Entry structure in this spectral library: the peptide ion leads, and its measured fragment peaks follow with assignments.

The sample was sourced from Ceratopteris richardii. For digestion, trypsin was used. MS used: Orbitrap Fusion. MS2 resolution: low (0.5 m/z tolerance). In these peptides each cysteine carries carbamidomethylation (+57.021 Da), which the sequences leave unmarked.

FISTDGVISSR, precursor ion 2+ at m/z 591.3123
233.1 (18) [a2]
234.2 (2)
261.1 (19) [b2]
262.2 (4) [y2]
348.2 (4) [b3]
349.2 (12) [y3]
431.2 (4) [b4-18]
461.3 (4) [y9^2+]
462.3 (18) [y4]
463.3 (3) [y4 isotope]
483.1 (2)
517.7 (2)
530.6 (4)
547.3 (2)
561.4 (3) [y5]
564.2 (10) [b5]
565.2 (2) [b5 isotope]
573.3 (26)
573.9 (16)
582.1 (24) [parent-18^2+]
582.8 (15)
618.4 (14) [y6]
619.4 (5) [y6 isotope]
684.4 (2)
702.3 (3) [b7-18]
720.3 (8) [b7]
721.3 (2) [b7 isotope]
733.4 (9) [y7]
734.4 (3) [y7 isotope]
815.4 (3) [b8-18]
833.4 (6) [b8]
834.4 (12) [y8]
835.4 (4) [y8 isotope]
885.5 (5)
903.5 (2) [y9-18]
920.5 (3) [b9]
921.4 (100) [y9]
922.4 (34) [y9 isotope]
923.2 (3)
966.3 (5)
Confidence: 0.99

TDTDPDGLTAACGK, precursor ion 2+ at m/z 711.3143
307.2 (19)
364.2 (23) [y3]
365.1 (12)
407.2 (12)
415.2 (14) [b4-18]
478.3 (16)
492.8 (12)
504.1 (14)
508.3 (13)
539.2 (21)
554.4 (25)
603.4 (41) [y12^2+]
607.2 (21) [y6]
629.2 (25)
640.3 (16)
642.4 (20)
649.2 (14)
653.7 (36)
666.0 (20)
673.0 (14)
684.0 (21)
684.8 (32)
691.8 (25)
693.2 (33)
694.3 (42)
702.4 (97) [parent-18^2+]
753.3 (18)
764.6 (26)
780.3 (22)
825.7 (13)
892.5 (14) [y9]
915.8 (14)
931.1 (23)
989.5 (100) [y10]
990.7 (31)
997.0 (15)
1073.2 (28)
1104.6 (16) [y11]
1108.6 (12)
1272.0 (16)
Confidence: 0.99